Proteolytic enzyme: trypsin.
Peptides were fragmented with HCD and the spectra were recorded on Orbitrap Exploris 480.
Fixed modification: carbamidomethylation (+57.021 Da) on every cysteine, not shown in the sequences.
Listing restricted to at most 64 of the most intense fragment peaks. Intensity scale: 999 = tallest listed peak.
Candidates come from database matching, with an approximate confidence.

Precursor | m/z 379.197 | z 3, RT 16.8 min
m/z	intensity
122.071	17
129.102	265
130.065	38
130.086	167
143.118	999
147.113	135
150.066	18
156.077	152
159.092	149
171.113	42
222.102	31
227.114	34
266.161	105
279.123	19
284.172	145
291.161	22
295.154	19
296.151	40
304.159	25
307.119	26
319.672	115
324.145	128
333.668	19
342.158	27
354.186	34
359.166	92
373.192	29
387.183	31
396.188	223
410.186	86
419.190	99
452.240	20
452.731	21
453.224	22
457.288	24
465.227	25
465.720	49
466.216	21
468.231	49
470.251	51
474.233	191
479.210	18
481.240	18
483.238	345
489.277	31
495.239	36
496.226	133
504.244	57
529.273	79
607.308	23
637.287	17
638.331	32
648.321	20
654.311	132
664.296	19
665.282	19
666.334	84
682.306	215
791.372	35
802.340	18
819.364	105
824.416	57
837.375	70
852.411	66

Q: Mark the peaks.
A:
  147.113 y1
  284.172 y2
  470.251 y3
  607.308 y4
  304.159 y4²⁺
  483.238 y7²⁺
  171.113 b2
  529.273 b5
  666.334 b6
  333.668 b6²⁺
  852.411 b7
  495.239 b8²⁺
  129.102 y1-H2O
  130.086 y1-NH3
  266.161 y2-H2O
  452.240 y3-H2O
  453.224 y3-NH3
  227.114 y3-NH3²⁺
  474.233 y7-H2O²⁺
  648.321 b6-H2O
  143.118 a2
  824.416 a7
  373.192 precursor-H2O³⁺
  296.151 internal-HW-CO
  324.145 internal-HW
  359.166 internal-SRD
  496.226 internal-SRDH
  159.092 imm. W

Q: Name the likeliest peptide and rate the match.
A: GISRDHWHK 0.99

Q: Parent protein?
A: 40S ribosomal protein S8 (LOC113492883, A0A7E5VDR6), residues 2 to 10 (shared; other genes: 1).

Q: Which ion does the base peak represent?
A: m/z 143.118 = a2; the first 2 residues (GI), charge 1+, minus CO.